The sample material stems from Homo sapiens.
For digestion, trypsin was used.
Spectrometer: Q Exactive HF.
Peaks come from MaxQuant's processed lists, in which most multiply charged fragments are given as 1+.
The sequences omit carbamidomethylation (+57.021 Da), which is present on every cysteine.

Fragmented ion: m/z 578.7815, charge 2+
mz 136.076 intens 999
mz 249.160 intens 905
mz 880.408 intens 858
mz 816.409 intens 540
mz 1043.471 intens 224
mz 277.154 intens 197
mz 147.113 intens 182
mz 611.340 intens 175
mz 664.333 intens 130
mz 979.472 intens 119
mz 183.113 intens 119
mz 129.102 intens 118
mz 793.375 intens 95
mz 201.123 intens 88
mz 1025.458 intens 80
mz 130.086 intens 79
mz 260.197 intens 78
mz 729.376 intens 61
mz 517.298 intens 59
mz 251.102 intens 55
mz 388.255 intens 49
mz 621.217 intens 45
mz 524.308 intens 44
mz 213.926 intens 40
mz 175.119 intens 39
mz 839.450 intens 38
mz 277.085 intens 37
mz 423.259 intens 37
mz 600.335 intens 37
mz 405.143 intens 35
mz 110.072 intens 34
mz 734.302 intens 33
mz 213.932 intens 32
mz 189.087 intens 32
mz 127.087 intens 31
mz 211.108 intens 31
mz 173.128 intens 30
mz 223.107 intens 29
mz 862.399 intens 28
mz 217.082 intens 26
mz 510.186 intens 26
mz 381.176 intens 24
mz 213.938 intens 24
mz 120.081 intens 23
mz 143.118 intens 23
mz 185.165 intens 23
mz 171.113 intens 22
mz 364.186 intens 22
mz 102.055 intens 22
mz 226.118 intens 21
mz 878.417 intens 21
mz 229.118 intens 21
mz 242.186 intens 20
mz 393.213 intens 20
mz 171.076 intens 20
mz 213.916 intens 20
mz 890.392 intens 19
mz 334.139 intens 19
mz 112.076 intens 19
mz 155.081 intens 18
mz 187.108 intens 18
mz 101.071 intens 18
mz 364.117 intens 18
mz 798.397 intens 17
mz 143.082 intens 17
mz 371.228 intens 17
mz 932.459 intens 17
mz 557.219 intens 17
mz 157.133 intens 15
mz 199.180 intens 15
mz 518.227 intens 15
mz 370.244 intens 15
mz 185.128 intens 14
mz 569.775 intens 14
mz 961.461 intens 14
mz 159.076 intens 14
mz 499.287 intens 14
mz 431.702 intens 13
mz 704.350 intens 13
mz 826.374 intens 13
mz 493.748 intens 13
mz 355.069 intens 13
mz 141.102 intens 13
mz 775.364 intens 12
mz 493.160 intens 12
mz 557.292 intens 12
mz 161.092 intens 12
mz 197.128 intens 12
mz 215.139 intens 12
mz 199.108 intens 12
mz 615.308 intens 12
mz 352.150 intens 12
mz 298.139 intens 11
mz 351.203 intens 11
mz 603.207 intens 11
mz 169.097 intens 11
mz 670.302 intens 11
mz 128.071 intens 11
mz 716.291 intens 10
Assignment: LYSEM(ox)EQLK - confident
Modifications: oxidation on M5
Bonds covered: 8 of 8
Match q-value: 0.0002
Organism: Homo sapiens
Peak labels: 147.113 = y_1, 260.197 = y_2, 388.255 = y_3, 517.298 = y_4, 664.333 = y_5, 793.375 = y_6, 880.408 = y_7, 1043.471 = y_8, 277.154 = b_2, 364.186 = b_3, 129.102 = y_1-H2O, 130.086 = y_1-NH3, 242.186 = y_2-H2O, 370.244 = y_3-H2O, 371.228 = y_3-NH3, 499.287 = y_4-H2O, 600.335 = y_5-CH4SO, 729.376 = y_6-CH4SO, 775.364 = y_6-H2O, 816.409 = y_7-CH4SO, 862.399 = y_7-H2O, 431.702 = y_7-H2O++, 979.472 = y_8-CH4SO, 1025.458 = y_8-H2O, 249.160 = a_2, 569.775 = precursor-H2O++, 189.087 = internal SE-CO, 217.082 = internal SE, 223.107 = internal YS-CO, 251.102 = internal YS, 277.085 = internal EM(ox), 364.117 = internal SEM(ox), 405.143 = internal M(ox)EQ, 493.160 = internal SEM(ox)E, 518.227 = internal M(ox)EQL, 101.071 = Imm-Q, 102.055 = Imm-E, 136.076 = Imm-Y